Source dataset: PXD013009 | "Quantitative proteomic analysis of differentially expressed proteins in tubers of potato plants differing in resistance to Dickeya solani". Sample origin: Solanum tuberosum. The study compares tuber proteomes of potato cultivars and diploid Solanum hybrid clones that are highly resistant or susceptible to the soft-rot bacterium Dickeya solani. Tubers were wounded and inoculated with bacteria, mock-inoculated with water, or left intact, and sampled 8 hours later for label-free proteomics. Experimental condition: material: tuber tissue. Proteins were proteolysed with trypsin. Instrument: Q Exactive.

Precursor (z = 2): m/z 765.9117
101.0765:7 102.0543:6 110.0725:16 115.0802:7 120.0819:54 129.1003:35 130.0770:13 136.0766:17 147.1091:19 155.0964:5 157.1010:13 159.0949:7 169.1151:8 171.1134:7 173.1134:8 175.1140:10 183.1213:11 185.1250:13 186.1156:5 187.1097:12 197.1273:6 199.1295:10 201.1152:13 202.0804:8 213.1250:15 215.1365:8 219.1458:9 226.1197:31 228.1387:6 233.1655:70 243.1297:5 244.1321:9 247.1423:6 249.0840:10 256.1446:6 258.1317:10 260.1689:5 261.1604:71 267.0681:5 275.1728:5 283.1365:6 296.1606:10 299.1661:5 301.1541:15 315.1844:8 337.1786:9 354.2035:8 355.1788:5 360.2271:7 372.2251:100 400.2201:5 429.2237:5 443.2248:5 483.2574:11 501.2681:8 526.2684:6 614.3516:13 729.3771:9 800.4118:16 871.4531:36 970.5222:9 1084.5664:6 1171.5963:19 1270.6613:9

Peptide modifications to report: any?
None to report.

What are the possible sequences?
IFVSNVAADLEPQK
Estimated confidence: 99%

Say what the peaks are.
[(372.2251, "y3"), (261.1604, "b2"), (233.1655, "a2"), (120.0819, "immonium F"), (871.4531, "y8"), (226.1197, "int. PQ"), (1171.5963, "y11"), (800.4118, "y7"), (614.3516, "y5"), (187.1097, "int. VS"), (483.2574, "y4-H2O"), (1270.6613, "y12"), (729.3771, "y6"), (970.5222, "y9"), (202.0804, "int. SN"), (501.2681, "y4"), (360.2271, "b3"), (171.1134, "int. VA"), (1084.5664, "y10"), (102.0543, "immonium E"), (247.1423, "int. FV"), (275.1728, "y2"), (400.2201, "int. VSNV")]

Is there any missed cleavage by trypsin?
No.